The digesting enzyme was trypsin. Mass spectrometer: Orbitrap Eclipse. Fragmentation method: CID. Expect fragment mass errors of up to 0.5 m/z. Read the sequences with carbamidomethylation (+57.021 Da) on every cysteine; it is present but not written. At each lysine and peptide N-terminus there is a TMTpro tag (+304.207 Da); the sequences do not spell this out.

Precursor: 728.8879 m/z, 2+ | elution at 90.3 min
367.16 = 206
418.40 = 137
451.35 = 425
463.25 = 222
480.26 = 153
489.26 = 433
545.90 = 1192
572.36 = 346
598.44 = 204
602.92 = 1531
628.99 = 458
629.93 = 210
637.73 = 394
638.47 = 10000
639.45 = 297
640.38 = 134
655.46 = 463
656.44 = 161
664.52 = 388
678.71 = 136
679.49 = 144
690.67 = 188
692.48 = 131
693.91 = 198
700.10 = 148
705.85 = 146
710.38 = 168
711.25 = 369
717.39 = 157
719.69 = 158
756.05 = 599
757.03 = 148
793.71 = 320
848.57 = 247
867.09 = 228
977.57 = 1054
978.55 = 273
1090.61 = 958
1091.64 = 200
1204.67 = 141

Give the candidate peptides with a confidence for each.
LALDMEINAY
Match confidence: 0.99

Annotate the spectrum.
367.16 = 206 y3
418.40 = 137 ?
451.35 = 425 ?
463.25 = 222 y4-NH3
480.26 = 153 y4
489.26 = 433 b2
545.90 = 1192 ?
572.36 = 346 ?
598.44 = 204 ?
602.92 = 1531 ?
628.99 = 458 ?
629.93 = 210 ?
637.73 = 394 ?
638.47 = 10000 ?
639.45 = 297 ?
640.38 = 134 ?
655.46 = 463 ?
656.44 = 161 ?
664.52 = 388 ?
678.71 = 136 ?
679.49 = 144 ?
690.67 = 188 ?
692.48 = 131 ?
693.91 = 198 ?
700.10 = 148 ?
705.85 = 146 ?
710.38 = 168 ?
711.25 = 369 ?
717.39 = 157 ?
719.69 = 158 ?
756.05 = 599 ?
757.03 = 148 ?
793.71 = 320 ?
848.57 = 247 b5
867.09 = 228 ?
977.57 = 1054 b6
978.55 = 273 b6 isotope
1090.61 = 958 b7
1091.64 = 200 b7 isotope
1204.67 = 141 b8

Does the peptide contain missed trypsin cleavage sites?
The peptide contains none.

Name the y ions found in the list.
y3 and y4.

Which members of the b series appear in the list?
b2, b5, b6, b7 and b8.